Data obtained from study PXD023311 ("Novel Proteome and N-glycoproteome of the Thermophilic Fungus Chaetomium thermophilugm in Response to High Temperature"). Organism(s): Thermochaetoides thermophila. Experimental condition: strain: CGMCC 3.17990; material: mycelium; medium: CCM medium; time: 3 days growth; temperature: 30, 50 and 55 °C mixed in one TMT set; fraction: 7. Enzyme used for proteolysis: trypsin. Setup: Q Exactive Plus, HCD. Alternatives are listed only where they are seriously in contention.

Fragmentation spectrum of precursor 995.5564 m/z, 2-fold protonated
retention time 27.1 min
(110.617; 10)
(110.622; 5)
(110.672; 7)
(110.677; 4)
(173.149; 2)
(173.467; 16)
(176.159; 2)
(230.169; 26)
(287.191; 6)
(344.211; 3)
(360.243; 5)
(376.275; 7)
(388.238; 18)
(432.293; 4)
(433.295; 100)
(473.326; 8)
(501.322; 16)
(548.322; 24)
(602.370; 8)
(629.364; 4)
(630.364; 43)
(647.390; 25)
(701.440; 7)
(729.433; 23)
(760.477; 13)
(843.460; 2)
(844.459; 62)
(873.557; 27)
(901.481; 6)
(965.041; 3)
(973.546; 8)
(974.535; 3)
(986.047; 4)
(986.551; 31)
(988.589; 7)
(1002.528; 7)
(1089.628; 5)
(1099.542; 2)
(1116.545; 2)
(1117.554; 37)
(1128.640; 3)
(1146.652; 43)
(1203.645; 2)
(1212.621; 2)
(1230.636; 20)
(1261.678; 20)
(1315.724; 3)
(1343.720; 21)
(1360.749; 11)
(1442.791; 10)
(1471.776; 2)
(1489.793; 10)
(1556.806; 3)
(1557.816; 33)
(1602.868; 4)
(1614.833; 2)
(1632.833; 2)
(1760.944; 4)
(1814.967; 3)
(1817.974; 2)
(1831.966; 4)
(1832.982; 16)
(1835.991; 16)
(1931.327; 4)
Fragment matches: 376.28 -> y1 +K(+229.16) | 433.30 -> y2 +G | 548.32 -> y3 +N(+0.98) | 647.39 -> y4 +V | 760.48 -> y5 +I | 873.56 -> y6 +L | 988.59 -> y7 +D | 1089.63 -> y8 +T | 1146.65 -> y9 +G | 1261.68 -> y10 +D | 1360.75 -> y11 +V | 1489.79 -> y12 +E | 1602.87 -> y13 +I | 287.19 -> b1 +(+229.16)-G | 388.24 -> b2 +T | 501.32 -> b3 +I | 630.36 -> b4 +E | 729.43 -> b5 +V | 844.46 -> b6 +D | 901.48 -> b7 +G | 1002.53 -> b8 +T | 1117.55 -> b9 +D | 1230.64 -> b10 +L | 1343.72 -> b11 +I | 1442.79 -> b12 +V | 1557.82 -> b13 +N(+0.98) | 1614.83 -> b14 +G | 1128.64 -> y9-H2O | 1471.78 -> y12-H2O | 843.46 -> y14-H2O 2+ | 1099.54 -> b9-H2O | 1212.62 -> b10-H2O | 360.24 -> a2 | 473.33 -> a3 | 602.37 -> a4 | 701.44 -> a5 | 974.54 -> a8 | 1315.72 -> a11 | 986.55 -> p-H2O 2+ | 230.17 -> cleaved tag
Proposed peptides:
1. (+229.16)-GTIEVDGTDLIVN(+0.98)GK(+229.16), 0.99
Mods: a TMT 6/10/11-plex tag on the N-terminus, deamidation on N13 and a TMT 6/10/11-plex tag on K15; Elemental formula: C81[13C]8H150N18[15N]2O30; Precursor mass error: -2.7 ppm; Bond coverage: 14 of 14; From protein: Glyceraldehyde-3-phosphate dehydrogenase (CTHT_0004880, G0RXZ8); Protein positions: 57-71